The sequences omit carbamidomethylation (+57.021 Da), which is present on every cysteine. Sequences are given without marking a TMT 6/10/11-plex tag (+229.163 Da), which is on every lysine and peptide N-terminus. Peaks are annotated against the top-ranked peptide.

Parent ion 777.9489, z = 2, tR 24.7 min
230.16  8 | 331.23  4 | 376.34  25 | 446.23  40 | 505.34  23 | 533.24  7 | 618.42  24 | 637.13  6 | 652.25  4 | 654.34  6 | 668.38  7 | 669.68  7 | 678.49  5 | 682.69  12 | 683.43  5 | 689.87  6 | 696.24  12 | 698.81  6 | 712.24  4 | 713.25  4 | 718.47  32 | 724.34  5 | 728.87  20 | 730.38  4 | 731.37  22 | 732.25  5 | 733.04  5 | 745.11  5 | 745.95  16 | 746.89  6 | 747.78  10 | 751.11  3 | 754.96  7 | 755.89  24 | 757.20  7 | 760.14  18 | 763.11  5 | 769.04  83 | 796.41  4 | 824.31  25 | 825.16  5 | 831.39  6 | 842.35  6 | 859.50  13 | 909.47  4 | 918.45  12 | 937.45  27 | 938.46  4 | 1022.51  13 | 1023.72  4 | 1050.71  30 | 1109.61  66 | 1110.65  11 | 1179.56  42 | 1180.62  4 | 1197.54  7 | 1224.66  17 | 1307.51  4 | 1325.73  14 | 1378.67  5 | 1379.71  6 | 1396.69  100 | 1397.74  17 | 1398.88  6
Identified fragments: y1 +K 376.34 | y3 +LE 618.42 | y4 +L 731.37 | y5 +Q 859.50 | y6 +Y 1022.51 | y7 +S 1109.61 | y8 +D 1224.66 | b1 +T 331.23 | b2 +D 446.23 | b3 +S 533.24 | b4 +Y 696.24 | b5 +Q 824.31 | b6 +L 937.45 | b7 +L 1050.71 | b8 +E 1179.56 | a4 668.38 | a5 796.41 | a6 909.47 | y2 or a3 505.34 | prec-H2O^2 769.04 | y4 M+1 732.25 | b5 M+1 825.16 | b6 M+1 938.46 | y7 M+1 1110.65 | b8 M+1 1180.62
Possible peptides:
* TDSYQLLEK | 0.99
Modifications: only the fixed ones | Elemental formula: C64[13C]8H117N13[15N]2O22 | Calculated monoisotopic mass: 1553.8707 Da | Precursor error: +8.1 ppm | Share of listed intensity explained: 55% | Cleavages seen: 8 of 8 | Organism: Escherichia coli | Precursor neutral mass: 1553.883 Da | Order taken from the database: none

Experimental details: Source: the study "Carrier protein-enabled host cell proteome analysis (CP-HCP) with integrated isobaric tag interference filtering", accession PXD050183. The sample material stems from Escherichia coli. Sample conditions: strain: DH5-alpha; material: cell lysate digest; medium: LB broth. Digested with trypsin. Mass spectrometer: Orbitrap Fusion. Fragmentation method: CID. Fragment tolerance: 0.5 m/z.